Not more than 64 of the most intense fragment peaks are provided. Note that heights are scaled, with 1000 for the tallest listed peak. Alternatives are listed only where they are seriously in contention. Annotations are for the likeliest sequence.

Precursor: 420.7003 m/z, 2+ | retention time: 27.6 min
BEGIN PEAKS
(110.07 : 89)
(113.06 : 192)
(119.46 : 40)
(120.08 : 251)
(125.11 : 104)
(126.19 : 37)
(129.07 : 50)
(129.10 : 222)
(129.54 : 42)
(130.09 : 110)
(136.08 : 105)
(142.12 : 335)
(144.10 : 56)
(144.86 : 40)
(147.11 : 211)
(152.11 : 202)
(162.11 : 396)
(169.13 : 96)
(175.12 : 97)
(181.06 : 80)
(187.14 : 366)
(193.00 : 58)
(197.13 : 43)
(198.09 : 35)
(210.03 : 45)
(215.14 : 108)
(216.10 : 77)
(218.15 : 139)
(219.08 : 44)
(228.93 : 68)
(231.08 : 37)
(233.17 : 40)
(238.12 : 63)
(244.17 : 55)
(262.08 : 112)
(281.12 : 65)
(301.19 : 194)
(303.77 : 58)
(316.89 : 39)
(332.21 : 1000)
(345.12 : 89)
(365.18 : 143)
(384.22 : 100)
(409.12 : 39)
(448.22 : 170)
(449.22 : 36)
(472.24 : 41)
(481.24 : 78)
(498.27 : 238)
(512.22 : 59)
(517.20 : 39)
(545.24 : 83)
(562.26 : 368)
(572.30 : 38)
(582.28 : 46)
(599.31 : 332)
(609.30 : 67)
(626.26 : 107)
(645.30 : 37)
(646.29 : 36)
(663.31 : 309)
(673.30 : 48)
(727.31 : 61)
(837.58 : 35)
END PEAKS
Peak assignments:
147.11  y1+ +K
218.15  y2+ +A
365.18  y3+ +M[+15.9949]
512.22  y4+ +M[+15.9949]
626.26  y5+ +N
727.31  y6+ +T
215.14  b2+ +LT
129.10  y1-H2O+
130.09  y1-NH3+
562.26  y5-CH4SO+
663.31  y6-CH4SO+
197.13  b2-H2O+
187.14  a2+
301.19  a3+
Candidate: LTNM[+15.9949]M[+15.9949]AK 99%
Calculated monoisotopic mass: 839.3881 Da
Mass error: -2.5 ppm
Cleavages seen: 6 of 6
Precursor neutral mass: 839.386 Da
Order not fixed by the main ion series: none

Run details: Organism of origin: Drosophila melanogaster. The sample: extract: affinity pull-down. The peptides come from proteins digested with trypsin. Peptides were fragmented with HCD and the spectra were recorded on Q Exactive.